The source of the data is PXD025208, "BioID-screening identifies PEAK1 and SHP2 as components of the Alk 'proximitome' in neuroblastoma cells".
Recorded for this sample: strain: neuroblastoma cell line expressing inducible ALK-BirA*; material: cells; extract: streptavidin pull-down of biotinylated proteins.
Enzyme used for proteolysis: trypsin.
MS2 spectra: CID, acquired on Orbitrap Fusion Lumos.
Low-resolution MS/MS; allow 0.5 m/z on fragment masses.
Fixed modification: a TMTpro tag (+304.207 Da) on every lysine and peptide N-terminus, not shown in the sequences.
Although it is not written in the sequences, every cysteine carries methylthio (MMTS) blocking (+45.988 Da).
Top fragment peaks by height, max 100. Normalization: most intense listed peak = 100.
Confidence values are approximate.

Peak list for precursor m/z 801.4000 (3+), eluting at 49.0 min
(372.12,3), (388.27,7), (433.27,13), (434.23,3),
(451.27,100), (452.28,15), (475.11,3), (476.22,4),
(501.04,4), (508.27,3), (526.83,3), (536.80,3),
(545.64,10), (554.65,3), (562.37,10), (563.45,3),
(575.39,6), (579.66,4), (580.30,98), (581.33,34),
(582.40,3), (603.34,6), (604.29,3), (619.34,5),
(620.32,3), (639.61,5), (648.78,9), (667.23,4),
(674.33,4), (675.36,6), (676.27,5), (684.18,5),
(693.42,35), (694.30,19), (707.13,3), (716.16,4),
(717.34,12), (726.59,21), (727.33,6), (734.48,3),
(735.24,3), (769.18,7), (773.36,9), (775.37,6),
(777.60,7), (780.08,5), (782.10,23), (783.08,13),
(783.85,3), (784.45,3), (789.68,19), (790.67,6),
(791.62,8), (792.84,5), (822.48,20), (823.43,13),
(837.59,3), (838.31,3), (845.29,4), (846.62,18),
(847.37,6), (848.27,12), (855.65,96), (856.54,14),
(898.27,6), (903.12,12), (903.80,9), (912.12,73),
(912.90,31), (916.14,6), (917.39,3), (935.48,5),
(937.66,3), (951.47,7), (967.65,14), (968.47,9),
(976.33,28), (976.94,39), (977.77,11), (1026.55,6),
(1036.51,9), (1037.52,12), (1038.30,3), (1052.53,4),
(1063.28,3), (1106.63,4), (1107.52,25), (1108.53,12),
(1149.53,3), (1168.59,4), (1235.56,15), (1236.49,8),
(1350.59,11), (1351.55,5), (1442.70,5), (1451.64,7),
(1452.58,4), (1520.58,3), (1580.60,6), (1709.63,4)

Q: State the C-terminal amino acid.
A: K, that is, lysine.

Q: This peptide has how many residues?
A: Peptide length = 16 residues.

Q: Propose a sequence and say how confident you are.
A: QGEDNSTAQDTEELEK
Chance of being right: 99%
Alternative assignments: none

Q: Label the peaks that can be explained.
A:
433.27  b1
451.27  y1
452.28  y1 isotope
476.22  y5++
526.83  y6++
562.37  y2-H2O
563.45  y2-H2O isotope
580.30  y2
581.33  y2 isotope
619.34  b3
648.78  y8++
693.42  y3
694.30  y3 isotope
717.34  b4-NH3 or b11-H2O++
726.59  b11++
782.10  b12-H2O++
822.48  y4
823.43  y4 isotope
846.62  b13-H2O++
848.27  b5
855.65  b13++
903.12  b14-H2O++
912.12  b14++
917.39  b6-H2O
935.48  b6
951.47  y5
967.65  b15-H2O++
976.33  b15++
1036.51  b7
1052.53  y6
1107.52  b8
1108.53  b8 isotope
1149.53  y7-H2O
1235.56  b9
1236.49  b9 isotope
1350.59  b10
1351.55  b10 isotope
1451.64  b11
1452.58  b11 isotope
1580.60  b12
1709.63  b13

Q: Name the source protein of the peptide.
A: Protein LYRIC (MTDH, Q86UE4), residues 452 to 467.